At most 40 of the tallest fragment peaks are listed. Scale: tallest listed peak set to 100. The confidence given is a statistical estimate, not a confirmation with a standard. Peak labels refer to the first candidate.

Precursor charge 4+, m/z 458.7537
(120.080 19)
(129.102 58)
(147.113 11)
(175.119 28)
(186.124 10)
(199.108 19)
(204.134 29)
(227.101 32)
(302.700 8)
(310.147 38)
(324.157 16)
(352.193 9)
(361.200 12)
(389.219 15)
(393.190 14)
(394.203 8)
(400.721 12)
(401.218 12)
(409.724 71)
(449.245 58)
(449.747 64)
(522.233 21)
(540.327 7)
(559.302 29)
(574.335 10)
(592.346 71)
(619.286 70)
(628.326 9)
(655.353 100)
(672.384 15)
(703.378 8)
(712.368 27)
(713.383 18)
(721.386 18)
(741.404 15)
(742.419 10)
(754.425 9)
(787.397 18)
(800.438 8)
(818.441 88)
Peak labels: 120.080 -> imm(F); 175.119 -> y1; 400.721 -> b7-H2O 2+; 401.218 -> b7-NH3 2+; 409.724 -> b7 2+; 559.302 -> y14 3+; 721.386 -> y6-H2O; 800.438 -> b7-H2O; 818.441 -> b7
First choice: RISKFDAFKADQHIR
Posterior probability: 60%
Precursor neutral mass: 1830.986 Da
Probably mixed in: RIVNGDVPESMR (3+, m/z 458.24): 393.190 -> y3; 522.233 -> y4; 540.327 -> b5; 619.286 -> y5; 655.353 -> b6; 754.425 -> b7

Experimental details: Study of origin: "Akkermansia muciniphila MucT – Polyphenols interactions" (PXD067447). Sample: Akkermansia muciniphila ATCC BAA-835. The digest was prepared with trypsin. Which instrument and fragmentation? Orbitrap Exploris 480 and HCD.